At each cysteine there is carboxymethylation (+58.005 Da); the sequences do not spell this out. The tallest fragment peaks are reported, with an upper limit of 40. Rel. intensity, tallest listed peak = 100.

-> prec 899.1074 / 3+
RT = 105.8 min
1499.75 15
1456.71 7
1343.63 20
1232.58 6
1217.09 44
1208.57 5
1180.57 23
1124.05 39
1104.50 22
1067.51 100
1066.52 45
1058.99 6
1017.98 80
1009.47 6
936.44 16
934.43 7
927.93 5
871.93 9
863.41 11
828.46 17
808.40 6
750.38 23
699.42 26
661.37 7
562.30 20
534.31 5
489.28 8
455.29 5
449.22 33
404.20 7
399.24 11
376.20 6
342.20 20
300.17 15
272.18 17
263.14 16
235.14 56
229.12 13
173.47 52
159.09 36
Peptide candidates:
  YVWLVYEQDGPLKCDEPILSNR [99%]
Modified residues: only the fixed ones | Calculated mass: 2694.3000 Da | Intensity explained: 77% | Backbone bonds with an ion: 13 of 21 | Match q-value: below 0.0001 | Source protein: Phosphatidylethanolamine-binding protein 1 (PEBP1, A0A8D1IYQ4) | Organism: Sus scrofa | Order taken from the database: Y1-V2, Q8-D9, G10-L12, C14-D15, P17-I18, S20-R22
Annotation: 1067.51 y18^2, 1017.98 y17^2, 235.14 a2, 1217.09 y20^2, 1124.05 y19^2, 159.09 W immonium, 449.22 b3, 699.42 y6, 750.38 y13^2, 1104.50 y9, 562.30 b4, 272.18 internal WL-28, 828.46 y7, 263.14 b2, 936.44 y16^2, 300.17 internal WL, 1499.75 y13, 399.24 internal VWL, 863.41 y15-17^2, 871.93 y15^2, 489.28 y4, 934.43 b15^2, 661.37 b5, 1232.58 y10, 376.20 y3, 1058.99 y18-17^2, 1009.47 y17-17^2, 927.93 y16-17^2, 534.31 a4, 1208.57 y20-17^2
Probable second peptide in the scan: VELLYNPAFCSLATAK (2+), giving 229.12 b2, 342.20 b3, 455.29 b4, 1066.52 y10, 1180.57 y11, 1343.63 y12, 1456.71 y13

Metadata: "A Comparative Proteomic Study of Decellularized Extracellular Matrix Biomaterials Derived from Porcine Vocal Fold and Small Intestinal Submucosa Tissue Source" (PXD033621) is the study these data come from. Species sampled: Sus scrofa. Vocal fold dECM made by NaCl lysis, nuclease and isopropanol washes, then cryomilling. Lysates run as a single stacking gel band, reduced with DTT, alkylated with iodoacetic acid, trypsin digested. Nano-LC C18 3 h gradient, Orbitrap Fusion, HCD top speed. Recorded for this sample: material: vocal fold; treatment: native (not decellularized). Enzyme used for proteolysis: trypsin. Acquired on Orbitrap Fusion.